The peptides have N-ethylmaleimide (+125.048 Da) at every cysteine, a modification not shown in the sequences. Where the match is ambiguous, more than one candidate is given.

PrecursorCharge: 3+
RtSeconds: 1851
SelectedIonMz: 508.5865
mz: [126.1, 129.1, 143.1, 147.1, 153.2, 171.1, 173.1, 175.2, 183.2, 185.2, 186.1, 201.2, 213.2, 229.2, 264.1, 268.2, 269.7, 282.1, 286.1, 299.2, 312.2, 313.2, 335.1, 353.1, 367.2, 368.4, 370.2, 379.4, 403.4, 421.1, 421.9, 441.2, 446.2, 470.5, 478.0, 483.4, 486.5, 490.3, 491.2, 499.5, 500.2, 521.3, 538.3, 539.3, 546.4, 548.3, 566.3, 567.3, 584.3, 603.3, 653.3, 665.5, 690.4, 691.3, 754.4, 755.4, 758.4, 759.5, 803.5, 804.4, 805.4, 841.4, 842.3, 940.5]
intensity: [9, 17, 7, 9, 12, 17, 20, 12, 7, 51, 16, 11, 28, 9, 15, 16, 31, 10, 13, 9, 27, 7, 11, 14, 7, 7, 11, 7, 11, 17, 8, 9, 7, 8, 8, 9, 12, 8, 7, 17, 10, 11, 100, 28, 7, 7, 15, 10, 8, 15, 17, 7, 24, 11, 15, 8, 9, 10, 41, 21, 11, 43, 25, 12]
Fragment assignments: 175.2 (y1); 312.2 (y2); 441.2 (y3); 538.3 (y4); 269.7 (y4²⁺); 653.3 (y5); 754.4 (y6); 841.4 (y7); 940.5 (y8); 171.1 (b1); 299.2 (b2); 370.2 (b3); 483.4 (b4); 584.3 (b5); 282.1 (b2-NH3); 353.1 (b3-NH3); 566.3 (b5-H2O); 665.5 (b6-H2O); 143.1 (a1); 521.3 (y9²⁺ or y4-NH3); 539.3 (y4+i); 755.4 (y6+i); 842.3 (y7+i)
Ranked matches:
- [Acetyl]-QQALTVSTDPEHR (90%)
Chemical formula: C63H102N20O24
Calculated mass: 1522.7376 Da
Intensity explained: 45%
Cleavages seen: 12 of 12
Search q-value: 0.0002

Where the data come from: Species listed for the study: Homo sapiens and Mus musculus. Sample details: extract: in-gel tryptic digest. The enzyme used for digestion was trypsin. Instrument = Orbitrap Fusion Lumos; fragmentation = HCD. Fragment tolerance: 0.5 m/z.